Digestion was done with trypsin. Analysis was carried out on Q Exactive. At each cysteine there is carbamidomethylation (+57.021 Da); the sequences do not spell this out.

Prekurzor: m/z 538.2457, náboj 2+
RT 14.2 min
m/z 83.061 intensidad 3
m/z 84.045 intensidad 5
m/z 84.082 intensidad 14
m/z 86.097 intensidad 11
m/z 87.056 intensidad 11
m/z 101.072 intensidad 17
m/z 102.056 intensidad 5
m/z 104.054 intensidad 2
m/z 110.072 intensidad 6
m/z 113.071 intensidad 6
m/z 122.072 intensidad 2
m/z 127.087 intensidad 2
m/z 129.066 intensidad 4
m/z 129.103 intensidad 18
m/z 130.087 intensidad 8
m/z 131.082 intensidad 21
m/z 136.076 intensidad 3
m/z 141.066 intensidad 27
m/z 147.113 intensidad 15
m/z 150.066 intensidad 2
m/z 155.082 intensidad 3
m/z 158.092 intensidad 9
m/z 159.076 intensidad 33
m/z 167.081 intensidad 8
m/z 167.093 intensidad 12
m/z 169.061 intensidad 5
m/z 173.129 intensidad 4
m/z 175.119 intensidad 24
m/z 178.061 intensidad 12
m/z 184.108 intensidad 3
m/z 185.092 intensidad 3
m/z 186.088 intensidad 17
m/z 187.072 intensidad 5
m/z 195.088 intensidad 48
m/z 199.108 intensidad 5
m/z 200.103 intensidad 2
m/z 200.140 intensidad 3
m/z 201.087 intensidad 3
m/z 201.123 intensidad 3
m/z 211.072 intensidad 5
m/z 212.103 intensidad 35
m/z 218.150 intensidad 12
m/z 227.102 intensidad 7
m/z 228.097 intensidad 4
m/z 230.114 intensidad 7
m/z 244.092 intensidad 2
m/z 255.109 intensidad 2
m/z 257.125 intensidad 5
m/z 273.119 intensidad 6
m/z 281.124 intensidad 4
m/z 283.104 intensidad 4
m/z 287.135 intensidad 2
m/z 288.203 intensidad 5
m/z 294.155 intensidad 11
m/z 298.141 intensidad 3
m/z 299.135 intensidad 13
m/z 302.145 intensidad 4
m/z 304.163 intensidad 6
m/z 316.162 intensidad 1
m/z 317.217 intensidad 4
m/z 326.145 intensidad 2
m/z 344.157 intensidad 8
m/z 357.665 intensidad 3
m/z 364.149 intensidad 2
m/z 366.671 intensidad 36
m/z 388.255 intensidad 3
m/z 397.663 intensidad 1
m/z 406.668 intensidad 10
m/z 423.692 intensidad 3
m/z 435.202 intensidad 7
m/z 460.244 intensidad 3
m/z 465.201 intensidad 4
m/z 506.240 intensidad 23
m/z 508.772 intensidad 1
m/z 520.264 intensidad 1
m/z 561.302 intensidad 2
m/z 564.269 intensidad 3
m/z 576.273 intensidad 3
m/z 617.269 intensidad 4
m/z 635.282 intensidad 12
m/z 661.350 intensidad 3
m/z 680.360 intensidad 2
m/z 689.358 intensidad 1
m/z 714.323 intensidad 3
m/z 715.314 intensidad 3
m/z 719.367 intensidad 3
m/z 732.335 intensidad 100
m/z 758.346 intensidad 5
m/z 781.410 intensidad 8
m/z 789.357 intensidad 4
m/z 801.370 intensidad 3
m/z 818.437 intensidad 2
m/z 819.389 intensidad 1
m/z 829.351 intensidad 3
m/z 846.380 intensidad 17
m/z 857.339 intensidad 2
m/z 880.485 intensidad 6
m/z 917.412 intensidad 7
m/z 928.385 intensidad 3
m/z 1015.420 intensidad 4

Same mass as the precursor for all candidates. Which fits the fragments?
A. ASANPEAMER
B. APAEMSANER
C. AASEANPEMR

Candidate A: ASANPEAMER.

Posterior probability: 99%
Labelled peaks:
imm(E-H2O): 84.045
imm(N): 87.056
imm(E): 102.056
imm(M): 104.054
a2: 131.082
b2-H2O: 141.066
y1-NH3: 158.092
b2: 159.076
y1: 175.119
int. AN: 186.088
int. PE-CO: 199.108
int. EA: 201.087
b3-H2O: 212.103
int. PE: 227.102
b3: 230.114
int. SAN-H2O: 255.109
int. SAN: 273.119
y2-NH3: 287.135
int. PEA: 298.141
y2: 304.163
a4: 316.162
b4-H2O: 326.145
b4: 344.157
y6-H2O++: 357.665
y6++: 366.671
y7++: 423.692
y3: 435.202
y4: 506.240
y5-H2O: 617.269
y5: 635.282
y6-H2O: 714.323
y6-NH3: 715.314
y6: 732.335
y7-NH3: 829.351
y7: 846.380
y8: 917.412